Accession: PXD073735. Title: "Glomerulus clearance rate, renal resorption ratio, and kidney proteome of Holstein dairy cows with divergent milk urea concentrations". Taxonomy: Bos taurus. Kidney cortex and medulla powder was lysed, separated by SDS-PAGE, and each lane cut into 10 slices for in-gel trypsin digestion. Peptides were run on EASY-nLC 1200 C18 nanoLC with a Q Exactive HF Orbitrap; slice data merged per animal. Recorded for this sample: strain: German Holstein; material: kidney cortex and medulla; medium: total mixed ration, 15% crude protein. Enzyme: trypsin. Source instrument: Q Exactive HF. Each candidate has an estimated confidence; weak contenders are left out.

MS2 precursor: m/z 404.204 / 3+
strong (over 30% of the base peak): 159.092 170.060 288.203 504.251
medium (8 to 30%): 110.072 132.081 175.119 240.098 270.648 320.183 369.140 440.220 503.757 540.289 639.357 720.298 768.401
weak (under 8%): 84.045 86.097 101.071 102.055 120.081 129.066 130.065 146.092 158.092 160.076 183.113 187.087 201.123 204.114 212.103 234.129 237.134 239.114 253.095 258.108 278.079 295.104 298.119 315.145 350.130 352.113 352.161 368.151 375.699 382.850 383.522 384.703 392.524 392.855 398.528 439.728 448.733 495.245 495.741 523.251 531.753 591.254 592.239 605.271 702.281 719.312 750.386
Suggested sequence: WQQEVHDIR
Match confidence: confident
Modifications: none | Chemical formula: C53H79N17O16 | Monoisotopic mass: 1209.5891 Da | Share of listed intensity explained: 61% | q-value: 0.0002 | Precursor neutral mass: 1209.590 Da
Peaks accounted for:
84.045: immonium E-H2O
86.097: immonium L/I
101.071: immonium Q
102.055: immonium E
110.072: immonium H
158.092: y1-NH3+
159.092: immonium W
175.119: y1+
237.134: int. VH
240.098: int. QE-H2O
253.095: int. HD
258.108: int. QE
270.648: y4++
288.203: y2+
298.119: b2-NH3+
315.145: b2+
320.183: y5++
352.161: int. VHD
375.699: y6-H2O++
384.703: y6++
398.528: precursor-NH3+++
439.728: y7-H2O++
440.220: y7-NH3++
448.733: y7++
503.757: y8-H2O++
504.251: y8-NH3++
540.289: y4+
639.357: y5+
750.386: y6-H2O+
768.401: y6+